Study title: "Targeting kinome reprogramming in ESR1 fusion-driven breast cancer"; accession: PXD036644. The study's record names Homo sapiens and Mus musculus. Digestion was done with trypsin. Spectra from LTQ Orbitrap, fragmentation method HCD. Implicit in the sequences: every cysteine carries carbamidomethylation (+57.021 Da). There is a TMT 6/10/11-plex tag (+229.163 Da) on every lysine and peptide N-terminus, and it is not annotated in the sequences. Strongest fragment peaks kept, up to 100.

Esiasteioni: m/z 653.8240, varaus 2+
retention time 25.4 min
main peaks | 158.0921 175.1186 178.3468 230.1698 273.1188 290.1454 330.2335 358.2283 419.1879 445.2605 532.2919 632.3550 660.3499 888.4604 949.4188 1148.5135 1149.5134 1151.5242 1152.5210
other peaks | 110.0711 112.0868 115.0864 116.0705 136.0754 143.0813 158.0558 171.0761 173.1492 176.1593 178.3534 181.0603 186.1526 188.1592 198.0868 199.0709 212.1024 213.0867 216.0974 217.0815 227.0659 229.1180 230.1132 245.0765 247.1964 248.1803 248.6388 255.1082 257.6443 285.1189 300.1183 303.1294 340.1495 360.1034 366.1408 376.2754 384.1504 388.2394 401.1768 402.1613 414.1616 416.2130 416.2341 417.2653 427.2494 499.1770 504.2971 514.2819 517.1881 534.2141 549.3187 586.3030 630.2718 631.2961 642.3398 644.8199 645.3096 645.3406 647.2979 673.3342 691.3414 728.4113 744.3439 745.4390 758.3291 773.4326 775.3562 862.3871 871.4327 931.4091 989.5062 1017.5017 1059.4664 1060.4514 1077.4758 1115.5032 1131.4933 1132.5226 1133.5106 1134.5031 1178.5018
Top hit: QSSQLDEDR
Reliability: very high, 99%
Mods: only the fixed ones; Calculated mass: 1305.6364 Da; Precursor error: -2.2 ppm; Matched intensity: 68%; Protein's organism: Homo sapiens; Residues the ladder does not order: none
Explained peaks:
- R-17 immonium, 112.0868
- y_1-17, 158.0921
- y_1, 175.1186
- internal SQ-18, 198.0868
- internal SQ, 216.0974
- internal DE-28, 217.0815
- internal DE-18, 227.0659
- internal LD, 229.1180
- whole tag, 230.1698
- internal DE, 245.0765
- y_2-17, 273.1188
- internal SSQ-18, 285.1189
- y_2, 290.1454
- internal SSQ, 303.1294
- a_1, 330.2335
- b_1, 358.2283
- internal DED, 360.1034
- y_3-18, 401.1768
- y_3-17, 402.1613
- internal SSQL, 416.2130
- a_2, 417.2653
- y_3, 419.1879
- b_2-18, 427.2494
- b_2, 445.2605
- a_3, 504.2971
- b_3-18, 514.2819
- y_4-17, 517.1881
- b_3, 532.2919
- y_4, 534.2141
- y_5-17, 630.2718
- a_4, 632.3550
- b_4-18, 642.3398
- p-18^2+, 644.8199
- p-17^2+, 645.3096
- y_5, 647.2979
- b_4, 660.3499
- a_5, 745.4390
- y_6-17, 758.3291
- b_5, 773.4326
- y_6, 775.3562
- y_7, 862.3871
- b_6-17, 871.4327
- b_6, 888.4604
- y_8-18, 931.4091
- y_8, 949.4188
- a_7, 989.5062
- b_7, 1017.5017
- b_8-17, 1115.5032
- b_8, 1132.5226